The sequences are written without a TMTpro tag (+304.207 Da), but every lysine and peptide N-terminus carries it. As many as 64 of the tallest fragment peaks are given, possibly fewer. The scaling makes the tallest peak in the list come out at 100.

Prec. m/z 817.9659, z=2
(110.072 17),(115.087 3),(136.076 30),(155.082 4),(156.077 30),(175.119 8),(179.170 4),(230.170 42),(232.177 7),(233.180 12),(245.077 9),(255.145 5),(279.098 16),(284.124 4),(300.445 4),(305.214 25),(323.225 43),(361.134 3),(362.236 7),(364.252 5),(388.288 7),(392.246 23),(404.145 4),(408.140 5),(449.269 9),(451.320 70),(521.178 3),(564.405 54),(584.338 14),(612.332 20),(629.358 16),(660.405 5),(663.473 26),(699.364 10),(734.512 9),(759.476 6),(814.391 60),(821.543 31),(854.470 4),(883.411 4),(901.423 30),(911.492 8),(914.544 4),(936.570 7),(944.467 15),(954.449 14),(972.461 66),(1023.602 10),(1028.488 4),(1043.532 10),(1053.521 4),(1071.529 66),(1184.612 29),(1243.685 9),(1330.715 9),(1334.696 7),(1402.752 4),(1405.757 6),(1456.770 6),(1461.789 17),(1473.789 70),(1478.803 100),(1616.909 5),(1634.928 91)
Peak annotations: 136.076 -> Y immonium; 305.214 -> cleaved tag; 361.134 -> SDSA internal; 364.252 -> a1; 392.246 -> b1; 449.269 -> b2; 451.320 -> y1; 564.405 -> y2; 584.338 -> a3; 612.332 -> b3; 663.473 -> y3; 699.364 -> b4; 734.512 -> y4; 814.391 -> b5; 821.543 -> y5; 883.411 -> b6-18; 901.423 -> b6; 936.570 -> y6; 944.467 -> a7; 954.449 -> b7-18; 972.461 -> b7; 1023.602 -> y7; 1043.532 -> a8; 1053.521 -> b8-18; 1071.529 -> b8; 1184.612 -> b9; 1243.685 -> y9; 1634.928 -> parent
Possible sequences:
* SGYSDSAVLK - 99%
Theoretical neutral mass: 1633.9172 Da
Bond coverage: 9 of 9
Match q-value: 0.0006
Organism: Homo sapiens
Precursor neutral mass: 1633.917 Da
Peptide ends: one end was not made by the enzyme
Stretches of unproven order: none

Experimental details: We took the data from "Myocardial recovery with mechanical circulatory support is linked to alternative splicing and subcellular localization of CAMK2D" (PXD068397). The analysed material came from Homo sapiens. Protein digestion was performed with trypsin. Acquisition was done on Q Exactive HF-X. Fragments with a clear isotope pattern were recalculated as singly charged ions.